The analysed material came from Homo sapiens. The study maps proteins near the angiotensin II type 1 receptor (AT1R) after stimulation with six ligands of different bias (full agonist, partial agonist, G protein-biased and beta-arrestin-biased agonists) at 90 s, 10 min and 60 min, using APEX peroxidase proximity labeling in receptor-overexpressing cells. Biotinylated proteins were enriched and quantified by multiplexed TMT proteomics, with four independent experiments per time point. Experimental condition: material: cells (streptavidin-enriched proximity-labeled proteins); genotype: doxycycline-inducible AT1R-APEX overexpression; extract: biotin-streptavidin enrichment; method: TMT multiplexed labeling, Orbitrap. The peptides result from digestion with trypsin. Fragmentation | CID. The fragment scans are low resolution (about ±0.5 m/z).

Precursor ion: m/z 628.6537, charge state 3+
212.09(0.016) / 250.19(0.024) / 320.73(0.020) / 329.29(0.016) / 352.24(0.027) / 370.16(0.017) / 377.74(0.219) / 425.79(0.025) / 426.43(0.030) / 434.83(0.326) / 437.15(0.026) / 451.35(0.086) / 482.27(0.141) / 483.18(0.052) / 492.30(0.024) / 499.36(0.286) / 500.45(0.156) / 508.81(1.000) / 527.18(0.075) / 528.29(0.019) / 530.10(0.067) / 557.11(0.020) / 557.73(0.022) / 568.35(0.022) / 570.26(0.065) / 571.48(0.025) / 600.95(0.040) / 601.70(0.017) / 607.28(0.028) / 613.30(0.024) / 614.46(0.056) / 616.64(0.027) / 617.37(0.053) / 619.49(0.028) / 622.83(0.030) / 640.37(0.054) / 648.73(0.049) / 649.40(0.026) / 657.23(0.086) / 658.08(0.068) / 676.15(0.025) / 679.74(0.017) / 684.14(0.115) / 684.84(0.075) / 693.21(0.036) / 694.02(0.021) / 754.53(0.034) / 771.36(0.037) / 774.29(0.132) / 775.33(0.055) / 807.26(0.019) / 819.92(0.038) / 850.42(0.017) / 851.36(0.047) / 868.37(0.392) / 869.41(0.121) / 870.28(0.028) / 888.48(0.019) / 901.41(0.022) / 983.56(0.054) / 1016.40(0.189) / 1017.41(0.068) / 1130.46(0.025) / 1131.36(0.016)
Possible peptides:
  (+229.16)-C(+57.02)HLNFDPNSAPGVAR (confident, 99%)
Molecular formula: C78[13C]4H127N24[15N]O24S
Matched intensity: 71%
Source protein: Suppressor of cytokine signaling 6 (SOCS6, O14544)
Taxon: Homo sapiens
Precursor neutral mass: 1882.939 Da
Residues the ladder does not order: C1-H2, P11-V13, A14-R15
Matched peaks: 250.19: y5++; 377.74: b4++ or y8-NH3++; 434.83: y9++; 451.35: b5++; 482.27: y5-NH3+; 492.30: y10++; 499.36: y5+; 508.81: b6++; 527.18: b2+; 528.29: b2+ 13C; 570.26: y6+; 640.37: b3+; 657.23: y7+; 684.14: b10-H2O++; 693.21: b10++; 771.36: y8+; 819.92: b13++; 851.36: y9-NH3+; 868.37: y9+; 869.41: y9+ 13C; 901.41: b5+; 983.56: y10+; 1016.40: b6+; 1017.41: b6+ 13C; 1130.46: y11+; 1131.36: y11+ 13C